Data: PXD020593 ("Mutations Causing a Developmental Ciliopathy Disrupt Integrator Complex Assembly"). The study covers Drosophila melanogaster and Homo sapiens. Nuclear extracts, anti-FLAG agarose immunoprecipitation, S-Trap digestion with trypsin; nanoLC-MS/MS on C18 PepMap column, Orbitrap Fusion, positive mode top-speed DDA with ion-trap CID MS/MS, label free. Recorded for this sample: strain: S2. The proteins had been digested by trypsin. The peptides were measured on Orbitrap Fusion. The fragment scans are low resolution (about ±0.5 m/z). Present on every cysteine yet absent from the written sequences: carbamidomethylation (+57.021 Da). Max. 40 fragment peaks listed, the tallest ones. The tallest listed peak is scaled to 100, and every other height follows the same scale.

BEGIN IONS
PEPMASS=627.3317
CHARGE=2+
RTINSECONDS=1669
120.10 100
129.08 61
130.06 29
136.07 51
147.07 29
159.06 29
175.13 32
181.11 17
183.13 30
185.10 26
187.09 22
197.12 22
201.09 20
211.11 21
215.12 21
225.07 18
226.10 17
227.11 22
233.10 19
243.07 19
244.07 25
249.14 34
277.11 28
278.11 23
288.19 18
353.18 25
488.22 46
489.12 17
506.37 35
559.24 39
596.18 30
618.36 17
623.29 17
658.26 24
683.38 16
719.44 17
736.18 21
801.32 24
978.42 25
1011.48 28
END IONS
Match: [Gln->pyro-Glu]-QLQNEVAPIMK [0.99]
Modified residues: cyclisation to pyroglutamate on the N-terminus; Formula: C55H92N14O17S; Monoisotopic mass: 1252.6486 Da; Share of listed intensity explained: 37%; Protein match: Eukaryotic translation initiation factor 3 subunit E (eIF3e, O77410); Position in protein: 84-94; Neutral mass: 1252.649 Da; Order taken from the database: Q1-L2, N4-E5, P8-I9
Assignments: 129.08 y1-H2O | 147.07 y1 | 197.12 a2 | 225.07 b2 | 278.11 y2 | 353.18 b3 | 488.22 y4 | 489.12 y4 isotope | 506.37 y9-H2O++ | 559.24 y5 | 596.18 b5 | 618.36 p-H2O++ | 658.26 y6 | 1011.48 y9-H2O